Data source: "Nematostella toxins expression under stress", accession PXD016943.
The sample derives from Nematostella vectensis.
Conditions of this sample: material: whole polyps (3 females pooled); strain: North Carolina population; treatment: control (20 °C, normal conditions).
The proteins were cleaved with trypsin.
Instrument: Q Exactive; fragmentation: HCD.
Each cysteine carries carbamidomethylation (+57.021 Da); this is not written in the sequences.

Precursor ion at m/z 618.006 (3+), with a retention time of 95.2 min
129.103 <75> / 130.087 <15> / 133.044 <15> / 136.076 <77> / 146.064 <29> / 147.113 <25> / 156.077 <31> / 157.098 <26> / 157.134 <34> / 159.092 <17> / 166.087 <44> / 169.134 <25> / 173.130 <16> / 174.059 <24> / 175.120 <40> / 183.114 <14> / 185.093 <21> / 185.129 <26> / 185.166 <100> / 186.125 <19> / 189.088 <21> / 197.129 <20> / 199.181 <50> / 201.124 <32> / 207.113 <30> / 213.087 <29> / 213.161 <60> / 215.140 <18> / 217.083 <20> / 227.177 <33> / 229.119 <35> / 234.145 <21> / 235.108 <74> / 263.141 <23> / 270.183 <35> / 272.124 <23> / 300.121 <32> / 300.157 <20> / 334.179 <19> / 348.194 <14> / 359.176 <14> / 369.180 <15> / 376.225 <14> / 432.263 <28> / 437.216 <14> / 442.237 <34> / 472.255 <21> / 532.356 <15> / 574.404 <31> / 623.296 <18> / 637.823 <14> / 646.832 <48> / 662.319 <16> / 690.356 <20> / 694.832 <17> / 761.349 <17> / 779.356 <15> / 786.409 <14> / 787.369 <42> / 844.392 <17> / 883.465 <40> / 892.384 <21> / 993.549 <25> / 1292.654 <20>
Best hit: IVYALPDSPDGN[+0.9840]HVLLK [low, 55%]
Interpreted peaks:
- 147.113: y1+
- 993.549: y9+
- 1292.654: y12+
- 646.832: y12++
- 213.161: b2+
- 376.225: b3+
- 129.103: y1-H2O+
- 130.087: y1-NH3+
- 637.823: y12-H2O++
- 185.166: a2+
- 300.121: int PDS
- 334.179: int VYA
- 348.194: int YAL
- 136.076: imm(Y)